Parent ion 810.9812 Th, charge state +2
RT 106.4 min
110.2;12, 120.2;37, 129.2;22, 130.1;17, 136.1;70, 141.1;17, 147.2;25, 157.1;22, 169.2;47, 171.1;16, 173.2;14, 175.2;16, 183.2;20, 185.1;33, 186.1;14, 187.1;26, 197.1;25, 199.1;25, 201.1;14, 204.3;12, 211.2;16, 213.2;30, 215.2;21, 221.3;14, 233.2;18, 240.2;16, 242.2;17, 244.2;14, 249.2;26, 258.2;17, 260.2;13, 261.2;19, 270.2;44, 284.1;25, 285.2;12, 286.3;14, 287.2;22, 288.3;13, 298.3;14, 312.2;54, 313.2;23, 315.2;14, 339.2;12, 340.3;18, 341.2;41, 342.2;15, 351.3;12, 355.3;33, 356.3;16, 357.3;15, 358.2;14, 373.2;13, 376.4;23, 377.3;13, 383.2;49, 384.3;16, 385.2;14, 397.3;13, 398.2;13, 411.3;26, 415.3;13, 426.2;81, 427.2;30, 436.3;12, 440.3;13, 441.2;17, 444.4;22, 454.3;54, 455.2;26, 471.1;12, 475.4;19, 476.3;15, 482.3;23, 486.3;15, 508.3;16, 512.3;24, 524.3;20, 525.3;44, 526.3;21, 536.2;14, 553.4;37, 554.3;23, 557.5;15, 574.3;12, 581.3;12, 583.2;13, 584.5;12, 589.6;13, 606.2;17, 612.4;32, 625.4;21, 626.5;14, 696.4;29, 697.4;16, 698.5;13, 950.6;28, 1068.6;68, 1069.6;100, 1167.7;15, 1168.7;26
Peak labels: 147.2 is y1; 260.2 is y2; 373.2 is y3; 444.4 is y4; 557.5 is y5; 486.3 is y9++; 1068.6 is y10; 1167.7 is y11; 169.2 is b2; 284.1 is b3; 341.2 is b4; 454.3 is b5; 553.4 is b6; 242.2 is y2-H2O; 355.3 is y3-H2O; 436.3 is b5-H2O; 141.1 is a2; 525.3 is a6; 426.2 is a5 or y4-H2O
Putative IDs:
  APDGIVPIETAIALLK, probability 0.99
Modifications: none; Theoretical neutral mass: 1619.9498 Da; Precursor mass error: -1.2 ppm; Bond coverage: 11 of 15; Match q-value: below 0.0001

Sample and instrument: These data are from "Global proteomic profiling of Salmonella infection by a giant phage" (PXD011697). Sample details: organism: Salmonella enterica serovar Typhimurium; material: cells; medium: M9CA medium with glucose. Enzymatic digestion was performed using trypsin. Tandem mass spectra were obtained on Orbitrap Fusion Lumos. MS2 resolution: low (0.5 m/z tolerance).